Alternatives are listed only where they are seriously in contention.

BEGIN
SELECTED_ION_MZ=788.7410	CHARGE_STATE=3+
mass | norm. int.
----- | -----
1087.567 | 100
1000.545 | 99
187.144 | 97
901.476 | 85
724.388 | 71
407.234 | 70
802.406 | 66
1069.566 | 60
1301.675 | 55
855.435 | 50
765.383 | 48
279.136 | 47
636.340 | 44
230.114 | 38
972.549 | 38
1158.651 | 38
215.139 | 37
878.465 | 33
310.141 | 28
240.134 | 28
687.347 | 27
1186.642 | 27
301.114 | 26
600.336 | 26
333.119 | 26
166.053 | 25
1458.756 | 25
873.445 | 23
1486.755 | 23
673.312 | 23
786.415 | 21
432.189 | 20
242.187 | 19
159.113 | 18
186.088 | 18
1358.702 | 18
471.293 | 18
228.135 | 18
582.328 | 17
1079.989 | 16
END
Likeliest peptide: TIGGTRSEVVSVDGQLETQKLM[+15.9949] (confidence 0.99)
PTMs: oxidation on M22
Monoisotopic mass: 2363.2002 Da
Precursor mass error: +0.4 ppm
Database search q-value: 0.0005
Protein: 2-oxoacid dehydrogenase acyltransferase catalytic domain-containing protein (dlat-2, O45279)
Location: 266-287
Taxon: Caenorhabditis elegans
Termini: one end was not made by the enzyme
Residues whose order the peaks leave open: T1-I2, G3-E8, T18-Q19
Peak assignments: 166.053 = y1 | 279.136 = y2 | 407.234 = y3 | 636.340 = y5 | 765.383 = y6 | 878.465 = y7 | 215.139 = b2 | 802.406 = b8 | 901.476 = b9 | 1000.545 = b10 | 1087.567 = b11 | 1186.642 = b12 | 1301.675 = b13 | 1358.702 = b14 | 1486.755 = b15 | 471.293 = y4-CH4SO | 1069.566 = b11-H2O | 187.144 = a2 | 972.549 = a10 | 1158.651 = a12 | 1458.756 = a15 | 186.088 = internal GQ | 228.135 = internal IGG | 230.114 = internal TQ | 242.187 = internal KL | 301.114 = internal DGQ

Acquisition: Sample from Caenorhabditis elegans. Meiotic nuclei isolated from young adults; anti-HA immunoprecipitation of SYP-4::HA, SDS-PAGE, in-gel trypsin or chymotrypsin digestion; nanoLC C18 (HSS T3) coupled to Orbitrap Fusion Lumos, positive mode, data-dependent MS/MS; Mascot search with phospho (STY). The sample: strain: syp-4::ha(ie29); gfp::cosa-1(meIs8); genotype: HA-tagged SYP-4, GFP-tagged COSA-1; material: meiotic nuclei from germline; time: young adult (48 hours after L1); medium: peptone-enriched nematode growth medium with E. coli OP50; treatment: bait: anti-HA antibody (SYP-4::HA); extract: anti-HA immunoprecipitation, in-gel digestion. The proteins had been digested by chymotrypsin.